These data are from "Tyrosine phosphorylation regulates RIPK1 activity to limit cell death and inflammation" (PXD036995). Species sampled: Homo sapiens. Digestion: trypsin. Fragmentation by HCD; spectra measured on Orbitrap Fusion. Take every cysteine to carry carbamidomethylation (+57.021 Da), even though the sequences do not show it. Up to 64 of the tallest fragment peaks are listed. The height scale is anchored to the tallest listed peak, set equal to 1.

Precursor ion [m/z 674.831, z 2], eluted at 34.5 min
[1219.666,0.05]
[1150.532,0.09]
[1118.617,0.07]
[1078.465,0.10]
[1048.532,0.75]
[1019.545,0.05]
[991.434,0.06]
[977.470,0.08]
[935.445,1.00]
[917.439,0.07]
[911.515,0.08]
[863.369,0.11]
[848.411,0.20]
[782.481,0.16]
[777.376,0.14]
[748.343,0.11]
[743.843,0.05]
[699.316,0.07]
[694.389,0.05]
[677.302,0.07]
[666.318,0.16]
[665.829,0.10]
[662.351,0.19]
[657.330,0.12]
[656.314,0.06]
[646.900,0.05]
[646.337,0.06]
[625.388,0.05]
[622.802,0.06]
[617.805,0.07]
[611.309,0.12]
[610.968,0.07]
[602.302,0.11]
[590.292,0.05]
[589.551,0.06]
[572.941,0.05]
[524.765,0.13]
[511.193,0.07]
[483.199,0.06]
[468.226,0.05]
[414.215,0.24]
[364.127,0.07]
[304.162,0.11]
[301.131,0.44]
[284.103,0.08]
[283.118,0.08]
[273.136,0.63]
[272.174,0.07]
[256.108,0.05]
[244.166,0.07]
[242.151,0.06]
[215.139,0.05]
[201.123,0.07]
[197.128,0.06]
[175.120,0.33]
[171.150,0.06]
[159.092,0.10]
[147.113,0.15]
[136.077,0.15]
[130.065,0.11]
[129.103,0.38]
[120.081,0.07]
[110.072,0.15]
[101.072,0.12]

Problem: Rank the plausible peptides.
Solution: NWLSADTKEER (0.99)

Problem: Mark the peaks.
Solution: 175.120 is y_1 +R, 304.162 is y_2 +E, 662.351 is y_5 +TKE, 777.376 is y_6 +D, 848.411 is y_7 +A, 935.445 is y_8 +S, 468.226 is y_8++, 1048.532 is y_9 +L, 524.765 is y_9++, 617.805 is y_10++ +W, 301.131 is b_2 +NW, 414.215 is b_3 +L, 917.439 is y_8-H2O, 283.118 is b_2-H2O, 284.103 is b_2-NH3, 273.136 is a_2, 665.829 is precursor-H2O++, 666.318 is precursor-NH3++, 201.123 is internal-LS, 159.092 is imm(W)

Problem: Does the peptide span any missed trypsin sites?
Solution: 1 missed, following K8.

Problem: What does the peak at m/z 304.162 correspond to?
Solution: The peak at m/z 304.162 belongs to y_2, i.e. the last 2 residues (ER), charge 1+.